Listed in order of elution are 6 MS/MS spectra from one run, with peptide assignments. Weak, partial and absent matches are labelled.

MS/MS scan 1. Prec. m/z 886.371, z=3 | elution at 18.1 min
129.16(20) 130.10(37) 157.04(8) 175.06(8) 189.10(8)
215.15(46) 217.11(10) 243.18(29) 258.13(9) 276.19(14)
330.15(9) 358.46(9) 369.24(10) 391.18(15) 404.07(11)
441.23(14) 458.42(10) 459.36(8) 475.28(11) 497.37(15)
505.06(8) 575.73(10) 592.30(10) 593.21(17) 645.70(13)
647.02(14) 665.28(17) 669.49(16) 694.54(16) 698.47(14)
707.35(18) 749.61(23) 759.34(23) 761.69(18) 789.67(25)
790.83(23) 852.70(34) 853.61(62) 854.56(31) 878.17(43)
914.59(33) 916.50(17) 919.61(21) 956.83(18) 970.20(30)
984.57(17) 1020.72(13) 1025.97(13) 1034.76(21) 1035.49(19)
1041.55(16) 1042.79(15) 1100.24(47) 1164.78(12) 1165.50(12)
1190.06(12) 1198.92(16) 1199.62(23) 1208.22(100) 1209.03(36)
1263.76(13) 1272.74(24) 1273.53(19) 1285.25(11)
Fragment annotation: no ion series assigned
Best candidate: unidentified

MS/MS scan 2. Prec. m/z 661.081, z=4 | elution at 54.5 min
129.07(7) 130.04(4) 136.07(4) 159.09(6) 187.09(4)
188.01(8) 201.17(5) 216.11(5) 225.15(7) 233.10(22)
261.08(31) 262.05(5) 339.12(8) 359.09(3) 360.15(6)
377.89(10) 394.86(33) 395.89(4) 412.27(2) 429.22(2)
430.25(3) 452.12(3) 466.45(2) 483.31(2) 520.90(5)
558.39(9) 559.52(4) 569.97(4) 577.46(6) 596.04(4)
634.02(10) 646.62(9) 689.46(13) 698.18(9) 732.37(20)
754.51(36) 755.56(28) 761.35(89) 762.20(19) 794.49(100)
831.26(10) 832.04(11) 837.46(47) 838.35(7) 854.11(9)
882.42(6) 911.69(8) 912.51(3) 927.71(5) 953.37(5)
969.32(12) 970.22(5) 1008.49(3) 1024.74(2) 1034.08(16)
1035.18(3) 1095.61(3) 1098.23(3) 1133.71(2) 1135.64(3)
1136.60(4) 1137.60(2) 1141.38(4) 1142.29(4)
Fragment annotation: 394.86 y6++; 577.46 y9++; 634.02 y10++; 698.18 y11++; 754.51 y12++; 854.11 y14++; 911.69 y15++; 969.32 y16++; 646.62 y16+++; 732.37 y18+++; 761.35 y19+++; 794.49 y20+++; 837.46 y21+++; 261.08 b2; 360.15 b3; 1135.64 y9-H2O; 1136.60 y9-NH3; 831.26 y21-H2O+++; 429.22 b4-H2O; 233.10 a2; 558.39 b10-H2O++ or b5-NH3; 1137.60 y9-NH3 isotope
Best candidate: MEVSQEDDKALQLLHDIREQSR isolated at M+1
P(correct): 80%

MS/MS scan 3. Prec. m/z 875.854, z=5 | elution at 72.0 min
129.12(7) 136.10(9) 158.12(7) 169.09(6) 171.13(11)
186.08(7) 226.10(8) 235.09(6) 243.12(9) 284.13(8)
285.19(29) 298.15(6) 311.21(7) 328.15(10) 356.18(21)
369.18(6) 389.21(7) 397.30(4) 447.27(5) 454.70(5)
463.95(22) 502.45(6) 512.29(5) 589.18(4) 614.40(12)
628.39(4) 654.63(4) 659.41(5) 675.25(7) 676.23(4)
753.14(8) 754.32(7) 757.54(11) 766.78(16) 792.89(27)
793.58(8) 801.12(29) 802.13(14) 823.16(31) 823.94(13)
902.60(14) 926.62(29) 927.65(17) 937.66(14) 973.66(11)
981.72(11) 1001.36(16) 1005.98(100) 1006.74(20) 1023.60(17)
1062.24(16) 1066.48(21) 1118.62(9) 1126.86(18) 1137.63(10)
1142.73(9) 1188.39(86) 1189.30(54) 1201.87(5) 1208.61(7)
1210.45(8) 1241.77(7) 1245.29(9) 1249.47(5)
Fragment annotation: 614.40 y5; 926.62 y8; 463.95 y8++; 659.41 y11++; 801.12 y13++; 937.66 y16++; 1188.39 y20++; 171.13 b2; 285.19 b3; 356.18 b4; 129.12 y1-H2O; 243.12 y2-NH3; 1023.60 y9-H2O; 1137.63 y10-NH3; 136.10 imm. Y; 927.65 y8 isotope
Best candidate: LGNAPAEVDEEGKDINPHIPQYISSVPWYIDPSKRPTLK isolated at M+1
P(correct): 65%
Other candidates: LGNAPAEVDEEGKDINPHIPQ(deam)YISSVPWYIDPSKRPTLK [15%]; LGNAPAEVDEEGKDIN(deam)PHIPQYISSVPWYIDPSKRPTLK [5%]
Species: Mus musculus

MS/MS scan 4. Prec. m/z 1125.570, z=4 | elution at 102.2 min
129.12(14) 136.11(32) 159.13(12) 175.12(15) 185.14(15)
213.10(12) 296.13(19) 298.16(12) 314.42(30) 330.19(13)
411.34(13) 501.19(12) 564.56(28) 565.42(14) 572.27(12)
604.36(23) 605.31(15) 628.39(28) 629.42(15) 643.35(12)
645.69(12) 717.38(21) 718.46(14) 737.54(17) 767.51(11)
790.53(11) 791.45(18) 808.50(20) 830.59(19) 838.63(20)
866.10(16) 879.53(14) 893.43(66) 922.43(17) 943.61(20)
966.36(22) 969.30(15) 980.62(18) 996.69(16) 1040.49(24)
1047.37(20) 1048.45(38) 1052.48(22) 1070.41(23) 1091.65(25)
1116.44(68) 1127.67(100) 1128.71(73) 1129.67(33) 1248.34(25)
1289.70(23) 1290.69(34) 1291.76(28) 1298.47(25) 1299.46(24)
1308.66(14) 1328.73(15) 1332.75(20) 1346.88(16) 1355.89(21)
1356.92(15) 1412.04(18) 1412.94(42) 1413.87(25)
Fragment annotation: 175.12 y1; 604.36 y5; 717.38 y6; 830.59 y7; 943.61 y8; 1127.67 y10; 564.56 y10++; 1290.69 y11; 1052.48 y19++; 1091.65 b9; 1298.47 b22++; 866.10 b22+++; 330.19 b3-NH3; 136.11 imm. Y; 1128.71 y10 isotope; 1291.76 y11 isotope
Best candidate: MQSDMEKIQELREAQLYSVDVTLDPDTAYPSLILSDNLR isolated at M+2
P(correct): 70%
Other candidates: MQ(deam)SDMEKIQELREAQLYSVDVTLDPDTAYPSLILSDNLR isolated at M+1 [10%]; MQSDMEKIQELREAQ(deam)LYSVDVTLDPDTAYPSLILSDNLR isolated at M+1 [5%]
Species: Mus musculus

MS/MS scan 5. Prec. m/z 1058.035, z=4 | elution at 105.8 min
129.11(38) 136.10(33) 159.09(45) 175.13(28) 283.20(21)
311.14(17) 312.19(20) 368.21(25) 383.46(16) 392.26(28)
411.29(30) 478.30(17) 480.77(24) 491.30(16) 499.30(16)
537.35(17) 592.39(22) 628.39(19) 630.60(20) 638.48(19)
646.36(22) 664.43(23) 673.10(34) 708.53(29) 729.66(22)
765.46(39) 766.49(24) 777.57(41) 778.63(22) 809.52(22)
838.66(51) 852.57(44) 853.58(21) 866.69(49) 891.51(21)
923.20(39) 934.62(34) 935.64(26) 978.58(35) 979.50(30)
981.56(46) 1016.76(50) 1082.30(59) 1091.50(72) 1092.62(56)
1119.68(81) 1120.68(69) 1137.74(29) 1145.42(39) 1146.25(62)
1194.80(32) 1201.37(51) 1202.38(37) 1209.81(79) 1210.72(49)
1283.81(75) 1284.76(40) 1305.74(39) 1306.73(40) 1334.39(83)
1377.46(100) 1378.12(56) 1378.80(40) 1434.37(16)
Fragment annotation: 175.13 y1; 312.19 y2; 411.29 y3; 708.53 y6; 765.46 y7; 383.46 y7++; 852.57 y8; 981.56 y9; 491.30 y9++; 630.60 y11++; 1016.76 y17++; 1082.30 y18++; 1146.25 y19++; 1283.81 y21++; 1334.39 y22++; 1377.46 y23++; 1434.37 y24++; 478.30 b4; 664.43 b5; 777.57 b6; 891.51 b8; 978.58 b9; 1091.50 b10; 638.48 b12++; 1306.73 b35+++; 646.36 b5-H2O; 136.10 imm. Y; 159.09 imm. W; 766.49 y7 isotope; 778.63 b6 isotope; 853.58 y8 isotope; 1092.62 b10 isotope
Best candidate: KYSVWIGGSILASLSTFQQMWISKQ(deam)EYDESGPSIVHR
P(correct): 40%
Other candidates: KYSVWIGGSILASLSTFQQMWISKQEYDESGPSIVHR isolated at M+1 [40%]

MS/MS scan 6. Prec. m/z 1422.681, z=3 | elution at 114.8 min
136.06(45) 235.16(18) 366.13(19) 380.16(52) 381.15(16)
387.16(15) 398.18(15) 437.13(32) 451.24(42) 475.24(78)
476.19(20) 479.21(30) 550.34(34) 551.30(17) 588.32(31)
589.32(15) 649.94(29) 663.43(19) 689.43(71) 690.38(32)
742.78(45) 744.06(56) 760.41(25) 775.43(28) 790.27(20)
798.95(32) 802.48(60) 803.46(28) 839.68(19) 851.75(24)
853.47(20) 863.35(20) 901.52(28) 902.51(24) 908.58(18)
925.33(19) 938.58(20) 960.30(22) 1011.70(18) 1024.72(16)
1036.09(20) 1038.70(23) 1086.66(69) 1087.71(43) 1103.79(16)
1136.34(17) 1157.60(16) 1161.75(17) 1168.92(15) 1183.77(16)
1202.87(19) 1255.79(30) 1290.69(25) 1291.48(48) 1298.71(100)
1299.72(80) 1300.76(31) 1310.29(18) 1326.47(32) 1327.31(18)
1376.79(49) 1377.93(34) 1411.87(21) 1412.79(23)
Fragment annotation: 475.24 y4; 588.32 y5; 689.43 y6; 802.48 y7; 901.52 y8; 1086.66 y10; 1298.71 y12; 649.94 y12++; 1411.87 y13; 960.30 y17++; 1024.72 y18++; 1290.69 y24++; 1326.47 y25++; 1376.79 y26++; 380.16 b3; 479.21 b4; 550.34 b5; 663.43 b6; 1202.87 y22-H2O++; 760.41 b7-H2O; 451.24 y8++ or a4; 136.06 imm. Y; 381.15 b3 isotope; 476.19 y4 isotope; 589.32 y5 isotope; 690.38 y6 isotope; 803.46 y7 isotope; 1087.71 y10 isotope; 1299.72 y12 isotope
Best candidate: LCYVALDFEQEMATAASSSSLEKSYELPDGQVITIGNER isolated at M+1
P(correct): 75%
Other candidates: LCYVALDFEQ(deam)EMATAASSSSLEKSYELPDGQVITIGNER [5%]

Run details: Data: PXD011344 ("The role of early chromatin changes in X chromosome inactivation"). This sample is of Mus musculus origin. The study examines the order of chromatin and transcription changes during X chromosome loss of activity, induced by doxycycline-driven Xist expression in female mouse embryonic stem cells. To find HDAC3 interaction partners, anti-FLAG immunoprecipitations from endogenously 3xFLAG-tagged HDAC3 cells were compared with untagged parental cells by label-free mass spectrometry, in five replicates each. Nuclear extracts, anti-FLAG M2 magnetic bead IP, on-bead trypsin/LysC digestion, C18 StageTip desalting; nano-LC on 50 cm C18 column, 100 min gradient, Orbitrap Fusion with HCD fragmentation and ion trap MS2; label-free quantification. Sample conditions: strain: TX1072 female embryonic stem cell line or derived clone; material: embryonic stem cell nuclear extract; extract: anti-FLAG immunoprecipitation, on-bead digest. The peptides result from digestion with trypsin. Acquisition: HCD on Orbitrap Fusion. Fragment m/z values are accurate only to about 0.5.